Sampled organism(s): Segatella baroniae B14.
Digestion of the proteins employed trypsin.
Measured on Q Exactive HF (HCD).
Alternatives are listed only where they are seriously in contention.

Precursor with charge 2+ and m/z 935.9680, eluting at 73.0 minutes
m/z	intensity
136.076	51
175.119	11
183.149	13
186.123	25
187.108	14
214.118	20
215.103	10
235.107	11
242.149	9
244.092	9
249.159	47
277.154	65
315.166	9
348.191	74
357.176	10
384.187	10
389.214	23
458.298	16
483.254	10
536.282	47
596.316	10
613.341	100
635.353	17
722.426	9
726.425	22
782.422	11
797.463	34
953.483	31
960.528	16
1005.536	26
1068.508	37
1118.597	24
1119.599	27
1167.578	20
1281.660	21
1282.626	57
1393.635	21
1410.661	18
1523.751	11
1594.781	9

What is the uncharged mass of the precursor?
Result 1869.921 Da; calc: (m/z − 1.00728) × 2.

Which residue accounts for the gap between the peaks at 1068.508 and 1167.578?
A gap of 99.070 fits valine (V), residue mass 99.068.

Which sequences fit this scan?
IYALQDVDGNFVFNQK
Assignment confidence: 0.99

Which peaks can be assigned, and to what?
* 136.076 = imm(Y)
* 187.108 = int DV-CO
* 215.103 = int DV
* 235.107 = int YA
* 242.149 = int LQ
* 244.092 = int QD
* 249.159 = a2
* 277.154 = b2
* 348.191 = b3
* 357.176 = int LQD
* 389.214 = y3
* 536.282 = y4
* 635.353 = y5
* 782.422 = y6
* 953.483 = y8
* 1068.508 = y9
* 1167.578 = y10
* 1393.635 = y12-NH3
* 1410.661 = y12
* 1523.751 = y13
* 1594.781 = y14

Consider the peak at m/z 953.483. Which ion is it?
At m/z 953.483: y8, corresponding to the last 8 residues (GNFVFNQK), charge 1+.

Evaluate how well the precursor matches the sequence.
The m/z should be 935.9703 in theory, so the error is -2.5 ppm.

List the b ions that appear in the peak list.
b2 and b3.

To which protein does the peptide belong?
Putative lipoprotein (PBR_0087, D8DXQ4), residues 198 to 213.